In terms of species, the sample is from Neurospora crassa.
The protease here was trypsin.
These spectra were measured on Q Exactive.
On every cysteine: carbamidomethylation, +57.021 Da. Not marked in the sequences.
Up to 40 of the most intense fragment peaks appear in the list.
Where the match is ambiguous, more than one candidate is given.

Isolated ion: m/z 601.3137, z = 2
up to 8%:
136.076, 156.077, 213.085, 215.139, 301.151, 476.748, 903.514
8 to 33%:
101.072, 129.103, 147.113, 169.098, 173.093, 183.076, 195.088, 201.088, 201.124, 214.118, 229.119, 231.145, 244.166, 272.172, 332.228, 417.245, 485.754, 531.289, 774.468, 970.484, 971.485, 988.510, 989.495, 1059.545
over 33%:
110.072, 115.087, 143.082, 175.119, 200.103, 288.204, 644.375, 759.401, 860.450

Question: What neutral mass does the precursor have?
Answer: Neutral mass = 2 × (m/z − 1.00728) = 1200.613 Da.

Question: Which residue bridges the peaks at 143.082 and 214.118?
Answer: The spacing of 71.036 matches alanine (A), whose residue mass is 71.037.

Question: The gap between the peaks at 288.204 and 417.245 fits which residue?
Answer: The two peaks differ by 129.041; this matches glutamate (E), residue mass 129.043.

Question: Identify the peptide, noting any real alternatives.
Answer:
1. AAAQTDLNELR [secure, 99%]

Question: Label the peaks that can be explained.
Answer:
175.119  y(1)
288.204  y(2)
417.245  y(3)
531.289  y(4)
644.375  y(5)
759.401  y(6)
860.450  y(7)
988.510  y(8)
1059.545  y(9)
143.082  b(2)
214.118  b(3)
971.485  y(8)-NH3
485.754  y(8)-H2O^2
115.087  a(2)
200.103  internal AQ
201.124  internal DL-CO
229.119  internal DL
301.151  internal AQT
101.072  immonium Q

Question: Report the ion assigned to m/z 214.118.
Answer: The peak at m/z 214.118 is b(3): the first 3 residues (AAA), charge 1+.

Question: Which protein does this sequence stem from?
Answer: Anthranilate phosphoribosyltransferase (trp-4, Q7RZ63), residues 91 to 101.

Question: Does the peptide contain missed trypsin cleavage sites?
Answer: Zero.